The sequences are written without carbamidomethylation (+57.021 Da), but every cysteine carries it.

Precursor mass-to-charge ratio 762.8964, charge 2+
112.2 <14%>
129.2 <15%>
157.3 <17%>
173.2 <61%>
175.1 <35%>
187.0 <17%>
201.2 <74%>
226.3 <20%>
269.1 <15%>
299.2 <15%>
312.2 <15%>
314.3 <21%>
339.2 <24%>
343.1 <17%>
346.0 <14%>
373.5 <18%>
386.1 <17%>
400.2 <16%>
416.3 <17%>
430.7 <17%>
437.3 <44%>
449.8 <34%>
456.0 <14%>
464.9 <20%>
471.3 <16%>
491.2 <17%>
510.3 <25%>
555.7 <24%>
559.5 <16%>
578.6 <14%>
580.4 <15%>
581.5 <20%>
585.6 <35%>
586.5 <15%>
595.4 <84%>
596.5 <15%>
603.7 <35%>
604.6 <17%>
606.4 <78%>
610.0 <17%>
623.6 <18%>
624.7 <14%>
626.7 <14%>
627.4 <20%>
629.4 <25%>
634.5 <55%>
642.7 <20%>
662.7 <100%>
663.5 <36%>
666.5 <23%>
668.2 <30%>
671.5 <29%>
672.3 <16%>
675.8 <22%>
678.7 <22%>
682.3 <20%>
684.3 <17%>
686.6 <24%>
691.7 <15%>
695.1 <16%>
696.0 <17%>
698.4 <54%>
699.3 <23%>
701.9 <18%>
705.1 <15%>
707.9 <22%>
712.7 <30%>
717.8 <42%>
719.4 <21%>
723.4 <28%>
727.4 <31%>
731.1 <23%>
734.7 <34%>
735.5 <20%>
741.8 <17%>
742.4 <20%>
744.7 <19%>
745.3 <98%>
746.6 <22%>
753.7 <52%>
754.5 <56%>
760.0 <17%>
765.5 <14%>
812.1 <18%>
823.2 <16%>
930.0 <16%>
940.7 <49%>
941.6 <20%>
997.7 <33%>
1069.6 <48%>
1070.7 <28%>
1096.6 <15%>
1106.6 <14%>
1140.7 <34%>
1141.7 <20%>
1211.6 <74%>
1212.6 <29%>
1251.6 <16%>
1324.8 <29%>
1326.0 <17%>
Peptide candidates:
* TVIAAECGKGTYVR (confidence 99%)
Mods: only the fixed ones
Calculated monoisotopic mass: 1523.7766 Da
Precursor error: +1.1 ppm
Explained intensity: 39%
Bonds covered: 11 of 13
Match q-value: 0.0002
Observed mass: 1523.778 Da
Residues the ladder does not order: G10-T11, Y12-V13
Matched peaks:
157.3: y1-H2O+
173.2: a2+
175.1: y1+
201.2: b2+
314.3: b3+
437.3: y3+
585.6: b6+
586.5: b6+ isotope
595.4: y5+
596.5: y5+ isotope
606.4: y11++
712.7: y13++
723.4: y6+
727.4: b7-H2O+
745.3: b7+
753.7: prec-H2O++
940.7: y8+
941.6: y8+ isotope
1069.6: y9+
1070.7: y9+ isotope
1140.7: y10+
1141.7: y10+ isotope
1211.6: y11+
1212.6: y11+ isotope
1324.8: y12+

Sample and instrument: The sample was sourced from Methylorubrum extorquens PA1. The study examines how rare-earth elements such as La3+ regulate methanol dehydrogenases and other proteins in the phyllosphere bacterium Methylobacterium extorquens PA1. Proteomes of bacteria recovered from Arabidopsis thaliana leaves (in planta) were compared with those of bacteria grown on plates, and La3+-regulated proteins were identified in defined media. Conditions of this sample: strain: PA1; material: bacterial cells. The digesting enzyme was trypsin. Note that the data were acquired on Orbitrap Fusion with HCD fragmentation. MS2 resolution: low (0.5 m/z tolerance).